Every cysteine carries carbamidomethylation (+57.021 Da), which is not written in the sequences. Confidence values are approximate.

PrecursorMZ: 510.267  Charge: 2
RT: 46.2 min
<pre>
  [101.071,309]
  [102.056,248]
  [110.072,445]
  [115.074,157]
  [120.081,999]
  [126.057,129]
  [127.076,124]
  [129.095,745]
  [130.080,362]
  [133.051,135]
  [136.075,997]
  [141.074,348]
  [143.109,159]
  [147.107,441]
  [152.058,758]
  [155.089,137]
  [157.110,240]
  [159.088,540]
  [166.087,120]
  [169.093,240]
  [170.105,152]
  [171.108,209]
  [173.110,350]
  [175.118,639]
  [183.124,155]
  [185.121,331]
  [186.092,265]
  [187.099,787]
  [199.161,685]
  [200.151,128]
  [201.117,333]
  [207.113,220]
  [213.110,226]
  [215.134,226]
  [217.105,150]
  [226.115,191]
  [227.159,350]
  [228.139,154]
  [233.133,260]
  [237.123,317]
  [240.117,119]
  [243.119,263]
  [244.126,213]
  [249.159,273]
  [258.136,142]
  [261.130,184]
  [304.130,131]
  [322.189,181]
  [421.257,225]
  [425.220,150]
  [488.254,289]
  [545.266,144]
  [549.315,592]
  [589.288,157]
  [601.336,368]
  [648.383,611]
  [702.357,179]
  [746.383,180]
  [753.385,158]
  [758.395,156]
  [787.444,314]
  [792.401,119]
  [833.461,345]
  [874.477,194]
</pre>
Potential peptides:
  ADGQVQVFR - 99%
Chemical formula: C44H70N14O14; Calculated monoisotopic mass: 1018.5196 Da; Explained intensity: 21%; Taxon: Homo sapiens; Measured neutral mass: 1018.519 Da; Cleavage: one end was not made by the enzyme
Peaks accounted for: [(101.071, "imm. Q"), (120.081, "imm. F"), (157.110, "y1-18"), (175.118, "y1"), (322.189, "y2"), (421.257, "y3"), (549.315, "y4"), (648.383, "y5"), (833.461, "y7")]

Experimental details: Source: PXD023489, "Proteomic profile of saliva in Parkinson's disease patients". This sample is of Homo sapiens origin. Conditions of this sample: material: saliva. The protease used was trypsin. These spectra were measured on Q Exactive.